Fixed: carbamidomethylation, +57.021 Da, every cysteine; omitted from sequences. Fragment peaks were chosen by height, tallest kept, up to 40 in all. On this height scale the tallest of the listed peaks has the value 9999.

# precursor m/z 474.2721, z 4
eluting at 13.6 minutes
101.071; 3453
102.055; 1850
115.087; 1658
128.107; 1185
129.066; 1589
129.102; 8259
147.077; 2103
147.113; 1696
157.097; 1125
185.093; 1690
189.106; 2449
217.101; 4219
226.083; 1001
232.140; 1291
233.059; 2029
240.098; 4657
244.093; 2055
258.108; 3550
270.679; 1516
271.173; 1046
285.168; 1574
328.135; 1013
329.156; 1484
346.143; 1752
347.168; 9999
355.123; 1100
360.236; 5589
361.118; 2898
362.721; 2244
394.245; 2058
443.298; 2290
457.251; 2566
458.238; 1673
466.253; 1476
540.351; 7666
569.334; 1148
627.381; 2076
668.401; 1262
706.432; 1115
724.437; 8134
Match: IKTEPVQSSSLPSPPAKK
Match confidence: very likely
PTMs: none
Calculated monoisotopic mass: 1893.0571 Da
Precursor mass error: +1.1 ppm
Protein: DNA topoisomerase 1 (TOP1, P04786)
Location: 64-81
Species: Saccharomyces cerevisiae
Ions assigned: Q immonium 101.07, E immonium 102.06, y1-18 129.10, y1 147.11, y5(2+) 270.68, b5(2+) 285.17, y7(2+) 362.72, internal-PPAK 394.25, y4 443.30, y5 540.35, b5 569.33, y6 627.38, b6 668.40, y7-18 706.43, y7 724.44

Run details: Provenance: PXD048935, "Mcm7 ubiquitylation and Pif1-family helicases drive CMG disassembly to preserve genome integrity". Sample source (organism): Saccharomyces cerevisiae. IgG bead immunoprecipitation from S-phase yeast extracts; SDS-PAGE on 4-12% Bis-Tris gels; each lane cut into 40 slices, trypsin digested (GeLC40); LC-MS/MS on Orbitrap Exploris 480; Scaffold analysis. Sample conditions: strain: W303 background; material: cell extract immunoprecipitate; time: mid S-phase; extract: IgG immunoprecipitation, gel lane cut into 40 slices. Peptides were generated by digestion with trypsin. MS instrument: Orbitrap Exploris 480.